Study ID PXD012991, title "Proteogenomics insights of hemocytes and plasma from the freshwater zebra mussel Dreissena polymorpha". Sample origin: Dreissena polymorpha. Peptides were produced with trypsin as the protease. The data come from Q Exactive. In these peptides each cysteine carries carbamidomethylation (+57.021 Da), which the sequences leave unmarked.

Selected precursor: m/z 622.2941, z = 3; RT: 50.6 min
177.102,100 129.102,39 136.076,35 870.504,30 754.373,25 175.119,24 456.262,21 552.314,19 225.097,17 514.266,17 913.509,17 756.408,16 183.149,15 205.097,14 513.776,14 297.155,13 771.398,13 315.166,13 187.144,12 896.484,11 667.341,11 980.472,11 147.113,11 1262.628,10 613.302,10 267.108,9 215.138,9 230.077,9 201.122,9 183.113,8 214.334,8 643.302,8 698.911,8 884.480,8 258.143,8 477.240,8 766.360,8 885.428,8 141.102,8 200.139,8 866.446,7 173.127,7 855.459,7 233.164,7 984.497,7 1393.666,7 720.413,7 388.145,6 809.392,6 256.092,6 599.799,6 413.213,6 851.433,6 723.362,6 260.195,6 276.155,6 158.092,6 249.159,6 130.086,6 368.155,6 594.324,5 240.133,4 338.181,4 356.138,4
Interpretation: ITLHEEQEMSDYTIR
Probability correct: 99%
Mods: none; Calculated mass: 1863.8673 Da; Mass error: -3.6 ppm; Bonds covered: 9 of 14; From protein: protein-tyrosine-phosphatase (DPMN_179761, A0A9D4EEL6); Taxon: Dreissena polymorpha; Neutral mass: 1863.860 Da; Order not fixed by the main ion series: I1-T2, L3-E5, Y12-I14
Peak annotations:
177.102,100[?] 129.102,39[?] 136.076,35[Imm-Y] 870.504,30[?] 754.373,25[y6] 175.119,24[y1] 456.262,21[?] 552.314,19[y4] 225.097,17[?] 514.266,17[?] 913.509,17[?] 756.408,16[?] 183.149,15[?] 205.097,14[?] 513.776,14[?] 297.155,13[?] 771.398,13[?] 315.166,13[?] 187.144,12[a2] 896.484,11[?] 667.341,11[y5] 980.472,11[b8] 147.113,11[?] 1262.628,10[?] 613.302,10[?] 267.108,9[?] 215.138,9[b2] 230.077,9[?] 201.122,9[?] 183.113,8[?] 214.334,8[?] 643.302,8[?] 698.911,8[?] 884.480,8[?] 258.143,8[?] 477.240,8[?] 766.360,8[?] 885.428,8[y7] 141.102,8[?] 200.139,8[?] 866.446,7[?] 173.127,7[?] 855.459,7[?] 233.164,7[?] 984.497,7[?] 1393.666,7[?] 720.413,7[?] 388.145,6[?] 809.392,6[?] 256.092,6[?] 599.799,6[?] 413.213,6[?] 851.433,6[b7] 723.362,6[b6] 260.195,6[?] 276.155,6[?] 158.092,6[y1-NH3] 249.159,6[?] 130.086,6[?] 368.155,6[?] 594.324,5[b5] 240.133,4[?] 338.181,4[?] 356.138,4[?]